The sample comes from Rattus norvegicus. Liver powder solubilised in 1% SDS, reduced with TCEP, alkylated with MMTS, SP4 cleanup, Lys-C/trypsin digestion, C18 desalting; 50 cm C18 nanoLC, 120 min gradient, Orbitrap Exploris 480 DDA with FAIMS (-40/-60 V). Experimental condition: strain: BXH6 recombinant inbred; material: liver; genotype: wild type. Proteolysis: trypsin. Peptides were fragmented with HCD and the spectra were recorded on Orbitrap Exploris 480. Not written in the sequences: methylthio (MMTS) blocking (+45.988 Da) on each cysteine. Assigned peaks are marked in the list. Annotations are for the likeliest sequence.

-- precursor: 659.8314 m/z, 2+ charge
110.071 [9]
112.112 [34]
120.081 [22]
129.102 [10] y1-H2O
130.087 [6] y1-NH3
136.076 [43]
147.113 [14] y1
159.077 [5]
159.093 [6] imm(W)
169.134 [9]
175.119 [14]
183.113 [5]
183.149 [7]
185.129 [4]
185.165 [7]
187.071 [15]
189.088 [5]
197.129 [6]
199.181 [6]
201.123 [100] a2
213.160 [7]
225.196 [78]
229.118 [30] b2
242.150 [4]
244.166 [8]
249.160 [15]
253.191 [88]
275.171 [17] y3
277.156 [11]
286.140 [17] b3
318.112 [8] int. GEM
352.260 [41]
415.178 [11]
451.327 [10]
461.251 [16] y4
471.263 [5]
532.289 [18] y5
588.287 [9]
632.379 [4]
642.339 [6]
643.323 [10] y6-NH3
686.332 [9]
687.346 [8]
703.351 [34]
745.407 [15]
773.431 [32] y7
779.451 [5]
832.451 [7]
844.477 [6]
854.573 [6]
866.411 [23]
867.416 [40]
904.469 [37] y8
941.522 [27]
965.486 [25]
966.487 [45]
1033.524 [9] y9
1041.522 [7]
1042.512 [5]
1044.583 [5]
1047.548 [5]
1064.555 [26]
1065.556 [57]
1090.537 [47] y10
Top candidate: DLGEMLQAWGAK, 99%
Mods: none; Chemical formula: C58H91N15O18S; Monoisotopic mass: 1317.6387 Da; Mass error: +7.2 ppm; Taxon: Rattus norvegicus; Observed mass: 1317.648 Da; Order taken from the database: D1-L2, L6-Q7, G10-A11